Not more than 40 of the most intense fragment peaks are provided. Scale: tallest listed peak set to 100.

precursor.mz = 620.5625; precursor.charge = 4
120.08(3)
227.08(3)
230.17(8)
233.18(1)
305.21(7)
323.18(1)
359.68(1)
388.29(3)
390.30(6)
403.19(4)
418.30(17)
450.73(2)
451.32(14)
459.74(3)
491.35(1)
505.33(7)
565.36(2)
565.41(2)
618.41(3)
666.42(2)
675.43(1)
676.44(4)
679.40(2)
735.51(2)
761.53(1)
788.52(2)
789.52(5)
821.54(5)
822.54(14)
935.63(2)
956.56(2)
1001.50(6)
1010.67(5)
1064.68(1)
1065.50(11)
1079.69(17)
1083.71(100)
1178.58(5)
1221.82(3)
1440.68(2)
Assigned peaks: y1 +K[TMTpro] at 451.32; y2 +N at 565.36; y3 +N at 679.40; b3²⁺ +[TMTpro]-M[Oxidation]HE at 359.68; b4²⁺ +S at 403.19; b5²⁺ +L at 459.74; b6 +M[Oxidation] at 1065.50; b7 +L at 1178.58; b9 +FD at 1440.68; b5-H2O²⁺ at 450.73; b6-CH4SO at 1001.50; imm(F) at 120.08; whole tag at 305.21
Best match: [TMTpro]-M[Oxidation]HESLM[Oxidation]LFDSIC[Carbamidomethyl]NNK[TMTpro]
Assignment confidence: 99%
Mods: a TMTpro tag on the N-terminus, oxidation on M1, oxidation on M6, carbamidomethylation on C12 and a TMTpro tag on K15
Monoisotopic mass: 2478.2202 Da
Bond coverage: 9 of 14
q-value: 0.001
Measured neutral mass: 2478.221 Da

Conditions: The origin of the sample is Rattus norvegicus. Recorded for this sample: material: primary neurons. The enzyme used for digestion was trypsin. Instrument: Orbitrap Exploris 480. The software merged each recognised isotope cluster into one peak at charge 1.